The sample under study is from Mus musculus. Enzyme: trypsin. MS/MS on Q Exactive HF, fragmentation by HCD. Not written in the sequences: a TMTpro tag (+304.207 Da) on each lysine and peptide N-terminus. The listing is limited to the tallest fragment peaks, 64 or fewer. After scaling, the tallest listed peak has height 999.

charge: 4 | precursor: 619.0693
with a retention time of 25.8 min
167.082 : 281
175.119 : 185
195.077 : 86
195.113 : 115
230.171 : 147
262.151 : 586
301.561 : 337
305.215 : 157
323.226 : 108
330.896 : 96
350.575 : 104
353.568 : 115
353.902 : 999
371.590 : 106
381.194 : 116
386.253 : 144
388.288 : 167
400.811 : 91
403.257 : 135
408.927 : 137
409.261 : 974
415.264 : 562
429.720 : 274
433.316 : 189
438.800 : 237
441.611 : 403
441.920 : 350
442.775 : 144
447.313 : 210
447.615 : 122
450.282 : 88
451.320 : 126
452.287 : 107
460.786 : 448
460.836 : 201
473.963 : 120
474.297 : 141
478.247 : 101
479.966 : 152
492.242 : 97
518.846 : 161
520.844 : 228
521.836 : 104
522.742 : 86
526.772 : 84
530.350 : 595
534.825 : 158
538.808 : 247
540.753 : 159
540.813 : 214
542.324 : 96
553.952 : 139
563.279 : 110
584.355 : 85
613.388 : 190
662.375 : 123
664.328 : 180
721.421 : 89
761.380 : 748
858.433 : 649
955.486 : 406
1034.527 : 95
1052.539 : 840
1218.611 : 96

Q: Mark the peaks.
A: y1 (175.119), y2 (262.151), whole tag (305.215), b3+++ (330.896), y7++ (381.194), y8++ (429.720), b2-NH3++ (438.800), b2++ (447.313), y9++ (478.247), y4 (492.242), y10++ (526.772), b4-H3PO4++ (530.350), y5 (563.279), b6-H3PO4++ (662.375), y6 (664.328), y7 (761.380), y8 (858.433), y9 (955.486), y10-H2O (1034.527), y10 (1052.539), y12-H3PO4 (1218.611)

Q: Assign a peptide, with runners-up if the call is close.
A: RKPS(+79.97)PS(+79.97)PPPPTATESR 0.99

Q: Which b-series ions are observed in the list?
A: b2 and b3.